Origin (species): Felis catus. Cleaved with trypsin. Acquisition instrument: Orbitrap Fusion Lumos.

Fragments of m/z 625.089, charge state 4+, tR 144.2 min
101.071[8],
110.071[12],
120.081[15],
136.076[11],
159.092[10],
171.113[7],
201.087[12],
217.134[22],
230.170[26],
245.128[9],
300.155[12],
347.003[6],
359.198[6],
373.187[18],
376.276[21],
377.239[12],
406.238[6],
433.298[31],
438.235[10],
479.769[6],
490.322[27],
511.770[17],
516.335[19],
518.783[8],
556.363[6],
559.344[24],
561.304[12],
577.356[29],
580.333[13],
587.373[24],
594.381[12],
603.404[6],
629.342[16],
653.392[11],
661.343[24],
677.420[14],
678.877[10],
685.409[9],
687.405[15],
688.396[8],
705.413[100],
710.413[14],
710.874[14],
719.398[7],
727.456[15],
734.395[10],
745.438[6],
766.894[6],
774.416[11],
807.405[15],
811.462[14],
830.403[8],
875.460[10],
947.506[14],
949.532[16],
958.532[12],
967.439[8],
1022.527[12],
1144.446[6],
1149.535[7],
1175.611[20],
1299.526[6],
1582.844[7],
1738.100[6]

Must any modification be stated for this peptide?
Yes; a TMT 6/10/11-plex tag on the N-terminus, oxidation on M16 and a TMT 6/10/11-plex tag on K18.

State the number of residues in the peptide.
18 residues long.

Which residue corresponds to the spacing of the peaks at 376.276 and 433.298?
Spacing 57.022 -> glycine (G), residue mass 57.021.

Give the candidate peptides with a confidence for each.
1. (tmt)-FLSQPFQVAEVFTGHM(ox)GK(tmt) (prob. 99%)

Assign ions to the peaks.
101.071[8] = imm Q,
110.071[12] = imm H,
120.081[15] = imm F,
136.076[11] = unknown,
159.092[10] = unknown,
171.113[7] = internal-VA,
201.087[12] = internal-AE,
217.134[22] = internal-PF-28,
230.170[26] = intact tag,
245.128[9] = internal-PF,
300.155[12] = internal-VAE,
347.003[6] = unknown,
359.198[6] = y4^2,
373.187[18] = internal-QPF,
376.276[21] = y1,
377.239[12] = b1,
406.238[6] = y6-64^2,
433.298[31] = y2,
438.235[10] = y6^2,
479.769[6] = y7-64^2,
490.322[27] = b2,
511.770[17] = y7^2,
516.335[19] = y3-64,
518.783[8] = unknown,
556.363[6] = unknown,
559.344[24] = b3-18,
561.304[12] = y8^2,
577.356[29] = b3,
580.333[13] = y3,
587.373[24] = unknown,
594.381[12] = unknown,
603.404[6] = unknown,
629.342[16] = y10-64^2,
653.392[11] = y4-64,
661.343[24] = y10^2,
677.420[14] = a4,
678.877[10] = y11-64^2,
685.409[9] = unknown,
687.405[15] = b4-18,
688.396[8] = unknown,
705.413[100] = b4,
710.413[14] = y5-64,
710.874[14] = y11^2,
719.398[7] = unknown,
727.456[15] = unknown,
734.395[10] = unknown,
745.438[6] = unknown,
766.894[6] = unknown,
774.416[11] = y5,
807.405[15] = unknown,
811.462[14] = y6-64,
830.403[8] = unknown,
875.460[10] = y6,
947.506[14] = unknown,
949.532[16] = b6,
958.532[12] = y7-64,
967.439[8] = unknown,
1022.527[12] = y7,
1144.446[6] = unknown,
1149.535[7] = unknown,
1175.611[20] = unknown,
1299.526[6] = unknown,
1582.844[7] = unknown,
1738.100[6] = unknown

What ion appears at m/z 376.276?
m/z 376.276 is labelled y1, which refers to the last residue (K), charge 1+.

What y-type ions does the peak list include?
y1, y2, y3, y4, y5, y6, y7, y8, y10 and y11.

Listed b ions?
b1, b2, b3, b4 and b6.

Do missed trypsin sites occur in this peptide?
No missed sites.